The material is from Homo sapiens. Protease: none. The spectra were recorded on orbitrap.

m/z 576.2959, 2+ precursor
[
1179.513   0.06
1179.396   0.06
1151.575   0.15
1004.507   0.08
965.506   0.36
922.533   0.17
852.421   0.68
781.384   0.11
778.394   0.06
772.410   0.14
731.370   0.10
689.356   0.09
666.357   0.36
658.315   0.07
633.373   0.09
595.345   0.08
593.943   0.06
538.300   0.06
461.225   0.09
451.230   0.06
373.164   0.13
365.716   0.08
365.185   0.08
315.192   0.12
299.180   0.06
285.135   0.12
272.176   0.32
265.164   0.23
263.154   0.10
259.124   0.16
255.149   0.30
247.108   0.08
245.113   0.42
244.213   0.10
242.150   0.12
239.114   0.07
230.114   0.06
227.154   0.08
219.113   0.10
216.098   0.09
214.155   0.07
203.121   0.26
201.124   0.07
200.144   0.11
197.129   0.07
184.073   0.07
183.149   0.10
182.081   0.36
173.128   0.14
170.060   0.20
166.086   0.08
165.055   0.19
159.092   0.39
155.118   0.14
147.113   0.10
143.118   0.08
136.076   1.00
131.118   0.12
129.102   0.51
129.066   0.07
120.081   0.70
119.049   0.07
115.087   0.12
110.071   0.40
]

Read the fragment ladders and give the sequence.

The precursor ion (m/z 576.2959, charge 2+) has a neutral mass of 1150.577 Da.

y ions: C-terminus first, starting mass water plus a proton (19.018):
y1 182.081: +163.063 = Y
y 538.300: +356.219 = a stretch of undetermined residues
y 666.357: +128.057 = Q
y 781.384: +115.027 = D
y 852.421: +71.037 = A
y 965.506: +113.085 = L/I
Intact peptide (MH+) less the final y ion: 186.08 = W

Sequence with mass gaps: WLADQ<gap 356.219>Y. Leu and Ile weigh the same, so both are written L.

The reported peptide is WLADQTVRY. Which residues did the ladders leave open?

TVR accounts for the 356.219 gap (calc. 356.217).
Its calculated mass is 1150.577 Da, and the precursor gives 1150.577.

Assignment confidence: 99%
Fragment matches:
y1	182.08
y4	538.30
y5	666.36
y6	781.38
y7	852.42
y8	965.51
a2	272.18
immonium Y	136.08
immonium W	159.09